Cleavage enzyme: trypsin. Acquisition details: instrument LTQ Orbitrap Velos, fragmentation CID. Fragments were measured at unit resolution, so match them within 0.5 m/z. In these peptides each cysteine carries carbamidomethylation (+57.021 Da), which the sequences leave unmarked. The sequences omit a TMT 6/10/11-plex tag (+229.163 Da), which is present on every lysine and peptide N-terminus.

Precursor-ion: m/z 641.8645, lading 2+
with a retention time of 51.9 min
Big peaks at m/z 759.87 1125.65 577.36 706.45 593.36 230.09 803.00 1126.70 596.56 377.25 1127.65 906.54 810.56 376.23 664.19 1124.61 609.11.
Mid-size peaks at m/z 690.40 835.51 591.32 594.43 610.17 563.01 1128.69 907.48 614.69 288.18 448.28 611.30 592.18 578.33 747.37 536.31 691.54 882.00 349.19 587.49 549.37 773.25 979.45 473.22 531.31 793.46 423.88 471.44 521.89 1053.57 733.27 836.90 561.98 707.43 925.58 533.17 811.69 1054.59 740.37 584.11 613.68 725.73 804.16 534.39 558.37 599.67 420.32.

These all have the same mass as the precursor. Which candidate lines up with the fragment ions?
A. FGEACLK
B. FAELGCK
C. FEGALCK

Option B.

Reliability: very strong, 99%
Matched peaks: a1 at 349.19 | y1 at 376.23 | b1 at 377.25 | a2 at 420.32 | b2 at 448.28 | y2 at 536.31 | a3 at 549.37 | b3 at 577.36 | b3 isotope at 578.33 | y3 at 593.36 | y3 isotope at 594.43 | b4 at 690.40 | y4 at 706.45 | y4 isotope at 707.43 | b5 at 747.37 | y5 at 835.51 | y6 at 906.54